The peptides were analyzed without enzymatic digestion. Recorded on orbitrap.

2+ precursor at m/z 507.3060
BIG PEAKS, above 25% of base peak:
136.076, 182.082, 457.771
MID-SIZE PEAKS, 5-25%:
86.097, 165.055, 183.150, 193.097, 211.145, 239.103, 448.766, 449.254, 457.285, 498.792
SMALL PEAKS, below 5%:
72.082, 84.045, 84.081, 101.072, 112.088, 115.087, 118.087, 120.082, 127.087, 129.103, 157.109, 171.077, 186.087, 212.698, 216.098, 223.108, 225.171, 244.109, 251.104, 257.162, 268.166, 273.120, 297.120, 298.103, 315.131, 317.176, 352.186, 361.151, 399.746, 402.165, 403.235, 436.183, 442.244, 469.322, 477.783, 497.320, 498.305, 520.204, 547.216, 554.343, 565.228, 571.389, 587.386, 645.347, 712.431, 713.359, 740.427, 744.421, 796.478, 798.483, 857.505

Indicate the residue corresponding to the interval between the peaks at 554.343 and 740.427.
The gap equals 186.084 and corresponds to tryptophan (W), which has a residue mass of 186.079.

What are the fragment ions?
498.792 parent-NH3++; 86.097 imm(L/I); 448.766 b8++; 72.082 imm(V); 554.343 b6+; 498.305 parent-H2O++; 257.162 y2-NH3+; 497.320 b5+; 744.421 y7+; 740.427 b7+; 118.087 y1+; 112.088 imm(R-NH3); 712.431 a7+; 857.505 y8+

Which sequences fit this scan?
  RLAGVGWRV: good
  RLAGGVWRV: speculative
The fragments do not clearly separate these candidates.